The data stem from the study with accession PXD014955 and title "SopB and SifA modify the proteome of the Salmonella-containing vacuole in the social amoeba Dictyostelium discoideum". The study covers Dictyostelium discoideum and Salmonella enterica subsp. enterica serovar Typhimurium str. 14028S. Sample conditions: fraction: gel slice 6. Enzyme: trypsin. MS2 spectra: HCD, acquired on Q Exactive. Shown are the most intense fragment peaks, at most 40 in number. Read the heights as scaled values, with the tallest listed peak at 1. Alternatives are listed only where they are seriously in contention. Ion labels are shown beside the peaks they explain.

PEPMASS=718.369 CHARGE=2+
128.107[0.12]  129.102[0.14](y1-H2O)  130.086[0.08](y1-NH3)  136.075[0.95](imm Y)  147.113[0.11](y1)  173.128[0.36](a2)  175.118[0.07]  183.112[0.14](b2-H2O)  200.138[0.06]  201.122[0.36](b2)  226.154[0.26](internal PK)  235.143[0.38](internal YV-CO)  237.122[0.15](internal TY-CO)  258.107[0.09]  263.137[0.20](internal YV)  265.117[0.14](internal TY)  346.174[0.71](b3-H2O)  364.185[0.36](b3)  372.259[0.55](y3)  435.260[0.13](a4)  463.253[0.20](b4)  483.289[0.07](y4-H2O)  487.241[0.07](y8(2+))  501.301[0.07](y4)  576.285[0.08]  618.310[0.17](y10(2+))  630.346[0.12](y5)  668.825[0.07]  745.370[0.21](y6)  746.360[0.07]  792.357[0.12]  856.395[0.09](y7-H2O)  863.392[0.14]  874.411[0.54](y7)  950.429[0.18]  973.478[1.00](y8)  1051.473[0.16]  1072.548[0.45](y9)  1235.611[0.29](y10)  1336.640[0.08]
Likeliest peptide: VTYVVEDEEPKK - 99%
Modified residues: none | Chemical formula: C64H102N14O23 | Share of listed intensity explained: 87% | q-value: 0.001